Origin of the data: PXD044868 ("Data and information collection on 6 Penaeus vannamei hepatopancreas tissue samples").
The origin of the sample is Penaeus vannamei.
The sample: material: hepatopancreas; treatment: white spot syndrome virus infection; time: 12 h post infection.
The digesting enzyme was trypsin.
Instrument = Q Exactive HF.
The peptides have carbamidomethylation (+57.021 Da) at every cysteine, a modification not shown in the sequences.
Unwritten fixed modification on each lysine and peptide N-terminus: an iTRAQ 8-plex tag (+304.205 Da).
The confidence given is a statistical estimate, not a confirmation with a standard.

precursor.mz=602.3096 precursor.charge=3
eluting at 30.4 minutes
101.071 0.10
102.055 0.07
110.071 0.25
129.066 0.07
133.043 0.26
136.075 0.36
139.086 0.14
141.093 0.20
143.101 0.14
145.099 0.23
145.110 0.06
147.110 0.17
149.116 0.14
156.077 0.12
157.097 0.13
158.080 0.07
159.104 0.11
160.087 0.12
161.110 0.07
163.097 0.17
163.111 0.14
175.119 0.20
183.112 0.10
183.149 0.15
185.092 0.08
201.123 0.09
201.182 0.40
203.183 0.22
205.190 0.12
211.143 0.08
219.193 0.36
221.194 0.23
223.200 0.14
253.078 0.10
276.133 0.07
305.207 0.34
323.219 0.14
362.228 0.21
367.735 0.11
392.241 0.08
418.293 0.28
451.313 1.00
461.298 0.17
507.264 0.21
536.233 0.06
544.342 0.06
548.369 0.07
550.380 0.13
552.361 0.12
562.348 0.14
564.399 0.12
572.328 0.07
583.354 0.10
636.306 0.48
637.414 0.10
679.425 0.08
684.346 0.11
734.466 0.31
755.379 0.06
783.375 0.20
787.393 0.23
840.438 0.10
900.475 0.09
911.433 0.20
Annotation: 101.071 -> immonium Q | 102.055 -> immonium E | 133.043 -> immonium C(cam) | 305.207 -> cleaved tag | 367.735 -> y4^2 | 392.241 -> b1 | 451.313 -> y1 | 507.264 -> b2 | 550.380 -> y2 | 636.306 -> b3 | 637.414 -> y3 | 734.466 -> y4 | 755.379 -> a4 | 783.375 -> b4 | 911.433 -> b5
Best candidate: SDEFQCPSVK
Estimated confidence: good, 90%
Lower-ranked matches: n/a
Mods: only the fixed ones; Elemental formula: C64[13C]14H125N19[15N]2O25S; Theoretical neutral mass: 1803.9287 Da; Explained intensity: 34%; Bonds covered: 9 of 9; Protein match: MAM and LDL-receptor class A domain-containing protein 1 (C7M84_003985, A0A3R7P772); Order not shown by the fragments: none